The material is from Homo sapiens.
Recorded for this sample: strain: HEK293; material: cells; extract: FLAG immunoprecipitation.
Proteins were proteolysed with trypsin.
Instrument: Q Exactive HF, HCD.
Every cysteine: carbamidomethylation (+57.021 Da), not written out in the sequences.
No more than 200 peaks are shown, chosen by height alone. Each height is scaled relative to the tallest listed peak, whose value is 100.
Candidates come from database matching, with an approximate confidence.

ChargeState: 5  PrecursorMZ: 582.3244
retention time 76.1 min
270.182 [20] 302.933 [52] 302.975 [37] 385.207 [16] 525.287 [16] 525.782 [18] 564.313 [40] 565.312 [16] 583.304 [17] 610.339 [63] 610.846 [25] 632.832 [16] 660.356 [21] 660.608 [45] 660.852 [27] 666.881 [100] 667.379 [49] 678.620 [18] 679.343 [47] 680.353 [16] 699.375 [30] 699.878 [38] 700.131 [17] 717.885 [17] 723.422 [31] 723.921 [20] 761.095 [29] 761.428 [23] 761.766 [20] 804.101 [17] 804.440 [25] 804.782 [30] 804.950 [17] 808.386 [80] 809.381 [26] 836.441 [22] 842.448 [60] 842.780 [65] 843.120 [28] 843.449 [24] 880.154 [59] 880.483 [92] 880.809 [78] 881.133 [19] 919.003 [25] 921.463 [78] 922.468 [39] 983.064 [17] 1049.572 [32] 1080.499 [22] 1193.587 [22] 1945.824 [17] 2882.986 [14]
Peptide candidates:
* IGVLDEGKMKLDYILGLKIEDFLER: 0.99
Formula: C133H219N31O39S | Theoretical neutral mass: 2906.5827 Da | Precursor mass error: +1.0 ppm | Share of listed intensity explained: 65% | Backbone bonds with an ion: 14 of 24 | Protein match: Small ribosomal subunit protein uS4 (RPS9, P46781) | Protein's organism: Homo sapiens | Precursor neutral mass: 2906.586 Da | Order not shown by the fragments: I1-V3, G7-M9, L11-Y13, G16-L17, F22-R25
Ion assignments: y4 at 564.313; y5 at 679.343; y6 at 808.386; y7 at 921.463; y8 at 1049.572; y8^2 at 525.287; y10^2 at 610.339; y11^2 at 666.881; y12^2 at 723.422; y15^2 at 919.003; y16^2 at 983.064; y19^3 at 761.095; y20^3 at 804.101; y21^3 at 842.448; y22^3 at 880.154; b3 at 270.182; internal GVLD at 385.207; y4 isotope at 565.312; y11^2 isotope at 667.379; y12^2 isotope at 723.921; y19^3 isotope at 761.428; y19^3 2nd isotope at 761.766; y20^3 isotope at 804.440; y20^3 2nd isotope at 804.782; y21^3 isotope at 842.780; y21^3 2nd isotope at 843.120; y21^3 3rd isotope at 843.449; y22^3 isotope at 880.483; y7 isotope at 922.468